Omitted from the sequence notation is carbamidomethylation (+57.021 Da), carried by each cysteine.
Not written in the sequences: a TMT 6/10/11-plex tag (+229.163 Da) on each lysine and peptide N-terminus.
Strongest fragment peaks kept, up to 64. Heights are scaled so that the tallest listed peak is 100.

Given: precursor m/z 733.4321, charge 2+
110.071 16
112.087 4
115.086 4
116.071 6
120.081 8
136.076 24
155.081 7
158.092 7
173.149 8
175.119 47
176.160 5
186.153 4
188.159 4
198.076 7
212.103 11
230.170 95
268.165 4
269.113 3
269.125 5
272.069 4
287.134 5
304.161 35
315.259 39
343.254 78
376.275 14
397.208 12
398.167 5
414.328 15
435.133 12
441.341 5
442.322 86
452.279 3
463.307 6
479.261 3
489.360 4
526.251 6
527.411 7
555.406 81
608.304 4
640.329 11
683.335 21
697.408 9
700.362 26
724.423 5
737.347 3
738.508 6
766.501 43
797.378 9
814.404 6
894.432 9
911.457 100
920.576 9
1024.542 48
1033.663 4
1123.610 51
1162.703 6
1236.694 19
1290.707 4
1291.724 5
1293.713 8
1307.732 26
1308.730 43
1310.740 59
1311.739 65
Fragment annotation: R-NH3 immonium = 112.087, internal PG = 155.081, y1-NH3 = 158.092, y1 = 175.119, internal PN = 212.103, whole tag = 230.170, internal PGL = 268.165, internal NPG = 269.125, y2-NH3 = 287.134, y2 = 304.161, a1 = 315.259, b1 = 343.254, internal PGLE = 397.208, a2 = 414.328, b2 = 442.322, internal PNPGL = 479.261, internal PGLEE = 526.251, a3 = 527.411, b3 = 555.406, internal PNPGLE = 608.304, y6-NH3 = 683.335, y6 = 700.362, precursor-H2O^2 = 724.423, a5 = 738.508, b5 = 766.501, y7-NH3 = 797.378, y7 = 814.404, y8-NH3 = 894.432, y8 = 911.457, b7 = 920.576, y9 = 1024.542, b8 = 1033.663, y10 = 1123.610, b9 = 1162.703
Candidate: LVLPNPGLEER - almost certain, 99%
Modifications: only the fixed ones
Molecular formula: C63[13C]4H113N16[15N]O19
Monoisotopic mass: 1464.8503 Da
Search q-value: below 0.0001
Measured neutral mass: 1464.850 Da

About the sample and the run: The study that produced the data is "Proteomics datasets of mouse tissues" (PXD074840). Species of origin: Mus musculus. Sample details: strain: C57BL/6N; sex: male and female mixed in TMT set. Proteolysis was carried out with trypsin. MS/MS on Orbitrap Exploris 240, fragmentation by HCD.